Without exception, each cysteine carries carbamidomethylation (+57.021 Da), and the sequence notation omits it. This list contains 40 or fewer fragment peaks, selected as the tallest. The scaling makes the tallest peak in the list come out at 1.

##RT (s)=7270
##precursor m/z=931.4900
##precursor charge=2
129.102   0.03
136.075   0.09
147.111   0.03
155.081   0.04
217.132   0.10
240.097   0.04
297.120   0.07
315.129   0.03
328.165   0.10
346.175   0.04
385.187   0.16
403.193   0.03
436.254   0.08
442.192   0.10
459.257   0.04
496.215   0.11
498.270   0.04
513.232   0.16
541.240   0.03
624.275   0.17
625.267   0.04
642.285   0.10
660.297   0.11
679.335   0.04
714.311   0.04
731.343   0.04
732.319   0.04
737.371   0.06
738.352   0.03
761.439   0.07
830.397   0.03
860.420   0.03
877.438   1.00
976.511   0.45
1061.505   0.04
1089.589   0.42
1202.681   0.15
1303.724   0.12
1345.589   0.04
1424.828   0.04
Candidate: EQGPFTLIVPTNEAFAK - near certain, 99%
PTMs: none | Chemical formula: C86H132N20O26 | Monoisotopic mass: 1860.9622 Da | Error: +1.8 ppm | Intensity explained: 74% | Bond coverage: 9 of 16 | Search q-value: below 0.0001 | Source protein: FAS1 domain-containing protein (MEDL_61336, A0A8S3UVK6) | Taxon: Mytilus edulis | Precursor neutral mass: 1860.965 Da | Residues the ladder does not order: E1-G3, P4-F5, P10-T11, N12-E13, A14-A16
Assigned peaks:
  129.102 y1-H2O
  147.111 y1
  155.081 internal-GP
  240.097 b2-H2O
  297.120 b3-H2O
  315.129 b3
  328.165 internal-PFT-H2O
  346.175 internal-PFT
  403.193 internal-GPFT
  436.254 y4
  442.192 internal-PTNE
  459.257 internal-PFTL
  513.232 internal-PTNEA
  541.240 b5-H2O
  642.285 b6-H2O
  660.297 b6
  679.335 y6
  860.420 y8-NH3
  877.438 y8
  976.511 y9
  1089.589 y10
  1202.681 y11
  1303.724 y12

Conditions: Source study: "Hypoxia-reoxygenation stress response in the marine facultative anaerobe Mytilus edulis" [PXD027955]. Sample organism: Mytilus edulis. Sample details: material: digestive gland mitochondria; extract: phosphoprotein enrichment; treatment: hypoxia-reoxygenation (10 min anoxia, 15 min reoxygenation). Enzymatic digestion was performed using trypsin. Data were collected on Q Exactive.